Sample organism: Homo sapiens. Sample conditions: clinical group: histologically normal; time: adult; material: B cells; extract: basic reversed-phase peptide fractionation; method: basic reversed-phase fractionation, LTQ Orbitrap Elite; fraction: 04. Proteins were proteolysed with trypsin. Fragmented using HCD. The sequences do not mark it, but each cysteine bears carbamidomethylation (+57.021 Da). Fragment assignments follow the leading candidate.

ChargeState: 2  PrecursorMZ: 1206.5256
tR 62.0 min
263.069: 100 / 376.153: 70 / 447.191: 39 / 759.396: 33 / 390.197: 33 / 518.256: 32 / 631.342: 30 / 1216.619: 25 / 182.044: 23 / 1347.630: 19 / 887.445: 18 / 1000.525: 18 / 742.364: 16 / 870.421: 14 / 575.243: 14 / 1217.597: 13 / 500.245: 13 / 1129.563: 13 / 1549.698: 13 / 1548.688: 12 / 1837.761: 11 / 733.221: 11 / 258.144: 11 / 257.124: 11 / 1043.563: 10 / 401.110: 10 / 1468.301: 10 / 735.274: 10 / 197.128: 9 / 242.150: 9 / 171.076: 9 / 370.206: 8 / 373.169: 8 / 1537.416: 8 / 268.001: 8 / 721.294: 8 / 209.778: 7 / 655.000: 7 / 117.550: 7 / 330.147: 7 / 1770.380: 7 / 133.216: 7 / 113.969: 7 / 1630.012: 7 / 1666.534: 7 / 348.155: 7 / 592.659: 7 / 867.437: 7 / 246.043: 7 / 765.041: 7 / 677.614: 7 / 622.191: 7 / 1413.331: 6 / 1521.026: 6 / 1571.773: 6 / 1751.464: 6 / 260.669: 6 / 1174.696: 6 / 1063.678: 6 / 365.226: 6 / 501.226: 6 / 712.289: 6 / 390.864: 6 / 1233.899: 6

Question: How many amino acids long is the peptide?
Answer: The peptide has 20 residues.

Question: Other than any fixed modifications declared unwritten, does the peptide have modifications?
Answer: Yes, it has oxidation on M2.

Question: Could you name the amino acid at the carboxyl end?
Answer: Lysine, symbol K.

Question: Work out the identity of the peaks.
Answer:
390.20: y3
518.26: y4
631.34: y5
759.40: y6
887.45: y7
1000.53: y8
1129.56: y9
1216.62: y10
1347.63: y11
263.07: b2
376.15: b3
447.19: b4
575.24: b5
735.27: b6
258.14: y2-H2O
373.17: y3-NH3
500.25: y4-H2O
501.23: y4-NH3
742.36: y6-NH3
870.42: y7-NH3
348.16: a3
242.15: int. LQ
257.12: int. QQ
370.21: int. LQQ

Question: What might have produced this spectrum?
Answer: DM(ox)LAQCESNMSELQQLQNEK
Match confidence: 99%